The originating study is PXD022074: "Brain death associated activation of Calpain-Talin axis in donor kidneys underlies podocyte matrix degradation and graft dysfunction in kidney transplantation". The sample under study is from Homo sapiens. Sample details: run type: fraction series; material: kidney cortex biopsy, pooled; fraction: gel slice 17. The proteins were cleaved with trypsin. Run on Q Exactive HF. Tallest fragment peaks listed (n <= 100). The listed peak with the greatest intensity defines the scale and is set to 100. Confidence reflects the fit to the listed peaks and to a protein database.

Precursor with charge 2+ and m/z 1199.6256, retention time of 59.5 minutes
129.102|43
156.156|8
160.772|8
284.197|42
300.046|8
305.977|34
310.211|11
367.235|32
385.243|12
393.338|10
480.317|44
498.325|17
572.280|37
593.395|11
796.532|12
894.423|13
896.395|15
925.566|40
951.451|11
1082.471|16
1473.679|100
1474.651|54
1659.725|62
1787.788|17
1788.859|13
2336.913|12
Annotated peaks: [(572.280, "y4+"), (1473.679, "y13+"), (1659.725, "y15+"), (894.423, "y16++"), (284.197, "b3+"), (498.325, "b5+"), (796.532, "b8+"), (925.566, "b9+"), (480.317, "b5-H2O+"), (593.395, "b6-H2O+")]
Call: GLILTLKGEPGGQTQAFDFYSR, probability 80% / GLITLLKGEPGGQTQAFDFYSR, probability 10%
These differ by one swap of neighbours.
Measured neutral mass: 2397.237 Da